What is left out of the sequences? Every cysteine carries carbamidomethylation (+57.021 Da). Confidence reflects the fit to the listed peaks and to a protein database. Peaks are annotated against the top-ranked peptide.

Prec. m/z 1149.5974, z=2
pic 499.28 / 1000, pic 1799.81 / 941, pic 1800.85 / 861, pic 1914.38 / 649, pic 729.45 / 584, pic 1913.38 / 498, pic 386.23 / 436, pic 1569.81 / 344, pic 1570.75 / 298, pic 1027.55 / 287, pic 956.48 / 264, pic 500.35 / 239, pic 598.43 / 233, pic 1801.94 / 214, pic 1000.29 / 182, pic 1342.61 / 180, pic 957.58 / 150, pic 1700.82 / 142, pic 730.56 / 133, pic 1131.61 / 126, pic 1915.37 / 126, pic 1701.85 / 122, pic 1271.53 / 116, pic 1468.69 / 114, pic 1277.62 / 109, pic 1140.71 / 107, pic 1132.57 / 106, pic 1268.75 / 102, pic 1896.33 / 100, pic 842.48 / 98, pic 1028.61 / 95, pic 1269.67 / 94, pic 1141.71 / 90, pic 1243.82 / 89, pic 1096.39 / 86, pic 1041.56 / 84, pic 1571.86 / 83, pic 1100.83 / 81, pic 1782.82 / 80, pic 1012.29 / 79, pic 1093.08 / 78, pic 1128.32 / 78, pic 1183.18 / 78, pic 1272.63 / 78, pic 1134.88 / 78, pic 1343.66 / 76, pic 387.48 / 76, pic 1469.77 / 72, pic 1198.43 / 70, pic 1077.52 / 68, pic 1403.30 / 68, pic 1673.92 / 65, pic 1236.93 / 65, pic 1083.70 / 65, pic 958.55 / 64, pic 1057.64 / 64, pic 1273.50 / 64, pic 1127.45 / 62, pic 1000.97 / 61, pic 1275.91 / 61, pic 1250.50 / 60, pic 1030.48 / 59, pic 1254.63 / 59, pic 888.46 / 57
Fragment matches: {"y3": 386.23, "y4": 499.28, "y5": 598.43, "y6": 729.45, "y7": 842.48, "y8": 956.48, "y9": 1027.55, "y11": 1268.75, "y13": 1468.69, "b9": 1030.48, "b11": 1271.53, "b12": 1342.61, "b14": 1569.81, "b15": 1700.82, "b16": 1799.81, "b11-17": 1254.63, "b16-17": 1782.82, "y4+i": 500.35, "y6+i": 730.56, "y8+i": 957.58, "y9+i": 1028.61, "y11+i": 1269.67, "b11+i": 1272.63, "b12+i": 1343.66, "y13+i": 1469.77, "b14+i": 1570.75, "b15+i": 1701.85, "b16+i": 1800.85}
Suggested sequence: EMVEDIIAEQIANIMVLPNR
Estimated confidence: 0.99
Other candidates: none
Elemental formula: C99H168N26O32S2
Precursor mass error: +1.9 ppm
Cleavages seen: 9 of 19
Measured neutral mass: 2297.180 Da

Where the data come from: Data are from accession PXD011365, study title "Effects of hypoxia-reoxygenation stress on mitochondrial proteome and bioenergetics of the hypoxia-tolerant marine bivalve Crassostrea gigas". The sample was obtained from Magallana gigas. Recorded for this sample: material: gill mitochondria; extract: phosphoprotein-enriched mitochondrial proteins. Cleavage enzyme: trypsin. Fragment m/z values are accurate only to about 0.5.